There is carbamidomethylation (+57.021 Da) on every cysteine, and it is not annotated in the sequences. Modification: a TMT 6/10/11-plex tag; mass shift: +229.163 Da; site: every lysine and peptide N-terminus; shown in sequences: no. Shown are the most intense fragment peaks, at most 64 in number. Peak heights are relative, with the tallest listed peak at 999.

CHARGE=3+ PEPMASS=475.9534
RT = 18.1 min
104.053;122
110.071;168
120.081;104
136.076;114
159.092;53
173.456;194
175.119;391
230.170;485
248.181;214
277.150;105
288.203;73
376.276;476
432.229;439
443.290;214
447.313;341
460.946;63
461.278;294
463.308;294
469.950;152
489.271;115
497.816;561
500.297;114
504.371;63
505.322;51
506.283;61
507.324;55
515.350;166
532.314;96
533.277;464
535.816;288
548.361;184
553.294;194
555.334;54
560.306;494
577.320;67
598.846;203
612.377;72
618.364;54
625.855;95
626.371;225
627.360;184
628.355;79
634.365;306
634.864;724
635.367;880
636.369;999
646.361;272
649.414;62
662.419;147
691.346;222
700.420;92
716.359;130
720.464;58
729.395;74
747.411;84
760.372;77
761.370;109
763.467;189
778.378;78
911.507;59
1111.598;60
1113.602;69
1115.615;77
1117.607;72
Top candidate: SDTITFKR
Match confidence: firm, 99%
Formula: C58[13C]8H110N14[15N]2O18
Calculated mass: 1424.8393 Da
Precursor error: -0.7 ppm
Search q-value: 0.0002
Protein: Carnitine O-palmitoyltransferase 2, mitochondrial (CPT2, P23786)
Protein's organism: Homo sapiens
Order not fixed by the main ion series: F6-K7
What each peak is:
497.816,y6^2
230.170,cleaved tag
533.277,b3
432.229,b2
175.119,y1
646.361,b4
626.371,b7^2
763.467,y4-17
515.350,y2-17
469.950,precursor-18^3
662.419,y3-17
120.081,Imm-F
747.411,b5
628.355,b4-18
729.395,b5-18
618.364,a4
555.334,y7^2
Probably co-isolated: MAGAMSTTAK [z=3] - y1 376.276, y2 447.313, b3 489.271, y3 548.361, b4 560.306, b5 691.346, b6 778.378

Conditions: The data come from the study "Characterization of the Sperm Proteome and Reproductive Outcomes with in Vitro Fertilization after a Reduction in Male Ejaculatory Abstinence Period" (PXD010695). The sample originates from Homo sapiens. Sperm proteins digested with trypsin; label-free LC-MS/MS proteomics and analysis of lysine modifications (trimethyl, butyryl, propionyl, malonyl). Recorded for this sample: material: sperm from semen; clinical group: normal. Peptides were generated by digestion with trypsin. Which instrument and fragmentation? Orbitrap Fusion and HCD.